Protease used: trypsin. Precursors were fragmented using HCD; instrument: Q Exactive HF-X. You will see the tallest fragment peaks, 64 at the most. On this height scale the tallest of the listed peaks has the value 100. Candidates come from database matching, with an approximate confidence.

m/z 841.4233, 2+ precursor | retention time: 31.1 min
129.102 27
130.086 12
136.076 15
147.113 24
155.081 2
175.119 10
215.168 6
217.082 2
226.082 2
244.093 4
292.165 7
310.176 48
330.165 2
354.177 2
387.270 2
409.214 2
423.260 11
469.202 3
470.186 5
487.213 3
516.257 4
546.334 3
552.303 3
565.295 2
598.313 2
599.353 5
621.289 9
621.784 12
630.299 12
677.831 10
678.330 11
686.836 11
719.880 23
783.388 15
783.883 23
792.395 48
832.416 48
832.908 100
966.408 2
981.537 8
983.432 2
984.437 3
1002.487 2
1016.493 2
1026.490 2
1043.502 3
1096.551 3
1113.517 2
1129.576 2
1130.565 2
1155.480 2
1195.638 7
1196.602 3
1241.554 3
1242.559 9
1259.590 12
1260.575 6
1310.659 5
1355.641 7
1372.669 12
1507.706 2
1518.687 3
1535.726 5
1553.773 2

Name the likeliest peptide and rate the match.
QDKDVDRSVSEIYK (confidence 0.99)

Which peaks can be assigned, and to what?
129.102 (y_1-H2O), 130.086 (y_1-NH3), 136.076 (immonium Y), 147.113 (y_1), 217.082 (internal-SE), 226.082 (b_2-H2O), 244.093 (b_2), 292.165 (y_2-H2O), 310.176 (y_2), 330.165 (internal-SEI), 354.177 (b_3-H2O), 423.260 (y_3), 469.202 (b_4-H2O), 470.186 (b_4-NH3), 487.213 (b_4), 552.303 (y_4), 598.313 (y_10^2+), 621.289 (b_11-H2O^2+), 621.784 (b_11-NH3^2+), 630.299 (b_11^2+), 677.831 (b_12-H2O^2+), 678.330 (b_12-NH3^2+), 686.836 (b_12^2+), 719.880 (y_12^2+), 832.416 (parent-H2O^2+), 832.908 (parent-NH3^2+), 981.537 (y_8), 1026.490 (b_9-NH3), 1043.502 (b_9), 1096.551 (y_9), 1113.517 (b_10-NH3), 1195.638 (y_10), 1241.554 (b_11-H2O), 1242.559 (b_11-NH3), 1259.590 (b_11), 1310.659 (y_11), 1355.641 (b_12-NH3), 1372.669 (b_12), 1518.687 (b_13-NH3), 1535.726 (b_13), 1553.773 (y_13)

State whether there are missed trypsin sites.
2, after K3 and R7.

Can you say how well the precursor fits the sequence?
Calculated m/z 841.4232 implies an error of +0.1 ppm.

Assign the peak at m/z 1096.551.
The peak at m/z 1096.551 is the ion y_9, which here means the last 9 residues (DRSVSEIYK), charge 1+.

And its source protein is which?
Probable JmjC domain-containing histone demethylation protein 2C (Jmjd1c, Q69ZK6), residues 879 to 892.